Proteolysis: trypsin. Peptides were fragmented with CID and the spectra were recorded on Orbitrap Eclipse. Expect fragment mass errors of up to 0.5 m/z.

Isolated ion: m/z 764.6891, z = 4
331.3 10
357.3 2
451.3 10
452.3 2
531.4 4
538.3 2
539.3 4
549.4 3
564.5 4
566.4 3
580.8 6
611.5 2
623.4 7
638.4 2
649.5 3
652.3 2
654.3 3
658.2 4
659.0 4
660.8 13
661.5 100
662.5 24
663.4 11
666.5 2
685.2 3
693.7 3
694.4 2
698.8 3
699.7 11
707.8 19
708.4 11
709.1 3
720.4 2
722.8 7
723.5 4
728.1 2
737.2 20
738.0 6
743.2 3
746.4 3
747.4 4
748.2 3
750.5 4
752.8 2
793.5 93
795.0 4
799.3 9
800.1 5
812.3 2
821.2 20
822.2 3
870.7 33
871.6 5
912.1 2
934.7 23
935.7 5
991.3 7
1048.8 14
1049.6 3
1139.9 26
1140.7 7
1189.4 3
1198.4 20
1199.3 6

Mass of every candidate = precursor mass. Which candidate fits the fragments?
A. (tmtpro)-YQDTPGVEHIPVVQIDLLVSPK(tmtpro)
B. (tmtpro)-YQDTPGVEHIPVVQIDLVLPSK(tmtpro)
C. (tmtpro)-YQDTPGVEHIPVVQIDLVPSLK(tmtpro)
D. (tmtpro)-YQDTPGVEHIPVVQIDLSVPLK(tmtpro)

D ((tmtpro)-YQDTPGVEHIPVVQIDLSVPLK(tmtpro)).

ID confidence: high
Peak assignments:
331.3,y3^2
451.3,y1
452.3,y1 13C
564.5,y2
661.5,y3
662.5,y3 13C
708.4,y10^2
812.3,b4
821.2,b12^2 or y20^3
870.7,b13^2
934.7,b14^2
1048.8,b16^2
1139.9,b18-H2O^2
1198.4,b19^2